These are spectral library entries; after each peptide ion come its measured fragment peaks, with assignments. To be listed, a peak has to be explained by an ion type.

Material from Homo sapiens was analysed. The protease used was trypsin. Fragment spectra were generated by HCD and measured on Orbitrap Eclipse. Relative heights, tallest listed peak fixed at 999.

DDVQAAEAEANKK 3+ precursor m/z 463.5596
102.055 212 [immonium E]
129.102 693 [y1-H2O]
130.086 219 [y1-NH3]
147.113 481 [y1]
203.066 298 [a2]
231.062 511 [b2]
457.892 290 [parent-NH3+++]
460.290 421 [y4]
466.246 343 [y9++]
521.276 479 [y10-H2O++]
521.766 587 [y10-NH3++]
530.278 887 [y10++]
579.812 999 [y11++]
660.372 295 [y6]
Match confidence: high, 99%